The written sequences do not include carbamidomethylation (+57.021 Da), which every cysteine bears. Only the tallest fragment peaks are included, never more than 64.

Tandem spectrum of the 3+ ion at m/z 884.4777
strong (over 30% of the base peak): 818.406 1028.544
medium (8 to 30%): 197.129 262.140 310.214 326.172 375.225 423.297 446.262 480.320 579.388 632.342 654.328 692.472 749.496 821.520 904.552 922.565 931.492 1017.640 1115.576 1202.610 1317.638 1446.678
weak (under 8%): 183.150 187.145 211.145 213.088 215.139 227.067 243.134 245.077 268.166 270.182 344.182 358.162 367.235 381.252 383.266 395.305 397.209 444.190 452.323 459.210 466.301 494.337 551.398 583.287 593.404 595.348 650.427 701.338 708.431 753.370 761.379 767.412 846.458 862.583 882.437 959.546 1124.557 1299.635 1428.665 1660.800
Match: AVPVLLGVLETIEDSSPLGEWALDK (confidence 0.99)
PTMs: none
Precursor mass error: +0.3 ppm
Intensity explained: 78%
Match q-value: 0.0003
Source protein: Latex clearing protein (lcp, A0ABY3YU38)
Location: 320-344
Observed mass: 2650.411 Da
Assigned peaks:
y9+: 1028.54
y7+: 818.41
int PVLLGV: 579.39
y13+: 1446.68
int PVL: 310.21
y10+: 1115.58
b5+: 480.32
y5+: 632.34
y12+: 1317.64
int VP: 197.13
y11+: 1202.61
y2+: 262.14
y8+: 931.49
y4+: 446.26
int PLGEWA: 654.33
y3+: 375.23
int LET-H2O: 326.17
b8+: 749.50
int PVLL: 423.30
b7+: 650.43
int PL-CO: 183.15
b6+: 593.40
int LE: 243.13
b3+: 268.17
int PLGE: 397.21
b4+: 367.24
int TI: 215.14
int LET: 344.18
y15+: 1660.80
int IED: 358.16
int VLLG: 383.27
int GEWA: 444.19
int TI-CO: 187.15
int PL: 211.15
y12-H2O+: 1299.64
int PLGEW: 583.29
int LGV: 270.18
b9+: 862.58
y13-H2O+: 1428.67
a5+: 452.32
y6+: 761.38
int ED-H2O: 227.07
int ED: 245.08
int TIED: 459.21

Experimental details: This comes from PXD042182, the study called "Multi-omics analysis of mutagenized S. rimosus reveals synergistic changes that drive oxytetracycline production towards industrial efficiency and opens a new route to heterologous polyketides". Biological source: Streptomyces rimosus subsp. rimosus. Experimental condition: material: cells. Peptides were produced with trypsin as the protease. Note that the instrument was Q Exactive HF. These are deconvoluted peaks, so an ion of higher charge, the precursor included, can appear at its 1+ m/z.